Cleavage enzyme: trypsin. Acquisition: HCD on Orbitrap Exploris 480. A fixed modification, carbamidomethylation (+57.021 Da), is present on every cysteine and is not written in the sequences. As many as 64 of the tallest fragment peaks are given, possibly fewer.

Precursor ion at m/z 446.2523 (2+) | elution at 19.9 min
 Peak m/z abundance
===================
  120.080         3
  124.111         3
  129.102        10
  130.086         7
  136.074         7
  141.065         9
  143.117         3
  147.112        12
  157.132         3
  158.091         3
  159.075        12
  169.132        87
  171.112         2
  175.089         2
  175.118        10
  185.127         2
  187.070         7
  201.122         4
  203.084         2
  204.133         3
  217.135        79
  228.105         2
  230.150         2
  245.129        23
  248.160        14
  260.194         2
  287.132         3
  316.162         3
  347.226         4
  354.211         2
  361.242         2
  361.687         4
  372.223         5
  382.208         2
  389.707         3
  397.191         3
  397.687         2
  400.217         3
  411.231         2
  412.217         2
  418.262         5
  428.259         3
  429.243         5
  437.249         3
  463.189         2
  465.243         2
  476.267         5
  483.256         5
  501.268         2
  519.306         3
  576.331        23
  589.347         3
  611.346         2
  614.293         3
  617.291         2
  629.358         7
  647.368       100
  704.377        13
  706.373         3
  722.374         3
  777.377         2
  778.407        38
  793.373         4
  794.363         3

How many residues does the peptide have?
It has 9 residues.

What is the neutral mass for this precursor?
Multiplying (m/z − 1.00728) by 2 gives a neutral mass of 890.490 Da.

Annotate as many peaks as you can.
147.112: y1 +K
248.160: y2 +T
361.242: y3 +L
418.262: y4 +G
519.306: y5 +T
576.331: y6 +G
647.368: y7 +A
778.407: y8 +M
389.707: y8++
245.129: b2 +LM
129.102: y1-H2O
130.086: y1-NH3
230.150: y2-H2O
201.122: y4-NH3++
629.358: y7-H2O
217.135: a2
141.065: internal-GT-H2O
143.117: internal-GL-CO
159.075: internal-GT
171.112: internal-GL
175.089: internal-MA-CO
203.084: internal-MA
287.132: internal-AGTG

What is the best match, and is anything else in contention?
LMAGTGLTK
Estimated confidence: confident, 99%

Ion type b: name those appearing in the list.
b2.

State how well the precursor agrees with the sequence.
We calculate m/z 446.2520, so the error is +0.6 ppm.

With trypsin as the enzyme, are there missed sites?
None present.